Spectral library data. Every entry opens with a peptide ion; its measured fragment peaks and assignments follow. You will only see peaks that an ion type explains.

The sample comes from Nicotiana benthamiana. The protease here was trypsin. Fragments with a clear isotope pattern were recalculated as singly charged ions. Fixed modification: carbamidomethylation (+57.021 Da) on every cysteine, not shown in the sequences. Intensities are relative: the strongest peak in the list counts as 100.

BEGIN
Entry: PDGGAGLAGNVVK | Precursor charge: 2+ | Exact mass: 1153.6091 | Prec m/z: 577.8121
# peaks
129.102 [45] y1-H2O+
130.086 [28] y1-NH3+
147.113 [51] y1+
157.134 [13] LA-CO internal
185.092 [55] a2+
185.129 [15] LA internal
213.087 [78] b2+
246.181 [27] y2+
270.108 [31] b3+
309.119 [13] b4-H2O+
327.130 [22] b4+
370.172 [24] a5+
380.156 [11] b5-H2O+
398.167 [18] b5+
516.314 [33] y5+
540.278 [21] a7+
568.272 [13] b7+
587.351 [59] y6+
639.310 [9] b8+
700.435 [16] y7+
757.457 [82] y8+
810.374 [18] b10+
828.494 [24] y9+
885.515 [20] y10+
909.444 [27] b11+
942.537 [100] y11+
1057.564 [96] y12+
1154.616 [76] precursor+
END
Probability: 99%

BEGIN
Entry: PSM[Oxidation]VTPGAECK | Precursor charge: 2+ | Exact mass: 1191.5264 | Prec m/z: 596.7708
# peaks
101.071 [2] GA-CO internal
102.055 [3] imm. E
129.066 [3] GA internal
129.102 [9] y1-H2O+
130.086 [5] y1-NH3+
133.043 [4] imm. C(cam)
147.113 [8] y1+
157.097 [14] a2+
167.082 [2] b2-H2O+
185.092 [15] b2+
219.116 [4] M[Oxidation]V-CO internal
235.075 [8] SM[Oxidation] internal
247.111 [4] M[Oxidation]V internal
268.129 [3] b3-CH4SO+
307.144 [25] y2+
314.117 [13] b3-H2O+
332.127 [23] b3+
334.143 [3] SM[Oxidation]V internal
348.159 [3] M[Oxidation]VT internal
355.161 [5] PGAE internal
403.201 [7] a4+
418.177 [4] y3-H2O+
431.196 [13] b4+
435.190 [3] SM[Oxidation]VT internal
436.185 [3] y3+
468.245 [4] b5-CH4SO+
504.249 [3] a5+
507.223 [3] y4+
514.234 [11] b5-H2O+
515.193 [3] PGAEC internal
532.244 [9] b5+
564.245 [7] y5+
587.766 [2] precursor-H2O++
588.251 [2] precursor-NH3++
643.287 [4] y6-H2O+
661.298 [100] y6+
744.334 [3] y7-H2O+
762.345 [43] y7+
861.414 [25] y8+
944.451 [10] y9-CH4SO+
1008.449 [11] y9+
1031.482 [11] y10-CH4SO+
1095.482 [17] y10+
1192.535 [23] precursor+
END
Probability: 99%

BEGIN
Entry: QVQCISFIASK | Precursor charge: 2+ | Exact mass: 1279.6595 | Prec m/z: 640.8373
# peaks
101.071 [55] a1+
120.081 [47] imm. F
129.102 [71] y1-H2O+
130.086 [34] y1-NH3+
147.113 [62] y1+
157.134 [16] IA-CO internal
173.129 [19] IS-CO internal
183.113 [70] IS-H2O internal
185.128 [19] IA internal
200.139 [100] a2+
201.123 [20] IS internal
210.124 [23] b2-H2O+
211.108 [27] b2-NH3+
216.134 [14] y2-H2O+
228.134 [33] b2+
234.145 [47] y2+
305.182 [69] y3+
339.166 [47] b3-NH3+
356.193 [16] b3+
418.265 [26] y4+
499.197 [19] b4-NH3+
565.334 [24] y5+
652.367 [100] y6+
765.451 [41] y7+
845.398 [20] b7-H2O+
925.482 [68] y8+
1035.530 [34] y9-H2O+
1036.514 [31] y9-NH3+
1053.541 [54] y9+
END
Probability: 99%